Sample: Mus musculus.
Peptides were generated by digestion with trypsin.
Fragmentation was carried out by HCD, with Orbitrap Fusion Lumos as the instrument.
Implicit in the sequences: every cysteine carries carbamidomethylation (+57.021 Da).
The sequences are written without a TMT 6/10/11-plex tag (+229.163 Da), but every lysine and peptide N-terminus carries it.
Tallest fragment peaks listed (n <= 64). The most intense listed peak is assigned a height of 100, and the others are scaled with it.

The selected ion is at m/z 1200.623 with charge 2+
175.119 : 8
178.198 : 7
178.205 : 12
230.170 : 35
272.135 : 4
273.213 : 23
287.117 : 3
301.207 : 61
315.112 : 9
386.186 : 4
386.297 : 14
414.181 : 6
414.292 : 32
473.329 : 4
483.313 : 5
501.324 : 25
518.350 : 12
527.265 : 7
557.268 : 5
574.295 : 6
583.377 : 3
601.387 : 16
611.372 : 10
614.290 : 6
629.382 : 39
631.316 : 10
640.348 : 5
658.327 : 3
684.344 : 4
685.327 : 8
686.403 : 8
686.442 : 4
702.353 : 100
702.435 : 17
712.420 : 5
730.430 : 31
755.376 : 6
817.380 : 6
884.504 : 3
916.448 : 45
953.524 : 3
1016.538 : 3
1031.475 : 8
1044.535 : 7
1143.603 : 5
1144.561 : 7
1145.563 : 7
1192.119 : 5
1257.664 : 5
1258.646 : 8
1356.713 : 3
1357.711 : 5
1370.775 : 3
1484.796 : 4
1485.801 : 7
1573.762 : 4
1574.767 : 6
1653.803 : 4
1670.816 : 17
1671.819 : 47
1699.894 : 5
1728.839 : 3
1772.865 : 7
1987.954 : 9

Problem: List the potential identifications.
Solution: AISQTPGCVLLDVDAGPSTNR
Certainty: confident

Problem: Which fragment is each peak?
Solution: 175.119 is y1, 574.295 is y5, 631.316 is y6, 702.353 is y7, 817.380 is y8, 916.448 is y9, 1031.475 is y10, 1144.561 is y11, 1356.713 is y13, 1573.762 is y15, 1670.816 is y16, 301.207 is b1, 414.292 is b2, 501.324 is b3, 629.382 is b4, 730.430 is b5, 884.504 is b7, 1044.535 is b8, 1143.603 is b9, 1484.796 is b12, 272.135 is y2-NH3, 557.268 is y5-NH3, 614.290 is y6-NH3, 684.344 is y7-H2O, 685.327 is y7-NH3, 1653.803 is y16-NH3, 483.313 is b3-H2O, 611.372 is b4-H2O, 712.420 is b5-H2O, 273.213 is a1, 386.297 is a2, 473.329 is a3, 601.387 is a4, 702.435 is a5, 1016.538 is a8, 1192.119 is precursor-NH3++, 315.112 is internal-PGC, 414.181 is internal-PGCV, 527.265 is internal-PGCVL, 640.348 is internal-PGCVLL, 230.170 is whole tag, 1145.563 is y11 13C, 1357.711 is y13 13C, 1485.801 is b12 13C, 1574.767 is y15 13C

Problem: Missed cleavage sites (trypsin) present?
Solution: No missed cleavages.

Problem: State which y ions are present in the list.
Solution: y1, y5, y6, y7, y8, y9, y10, y11, y13, y15 and y16.

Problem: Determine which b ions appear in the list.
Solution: b1, b2, b3, b4, b5, b7, b8, b9 and b12.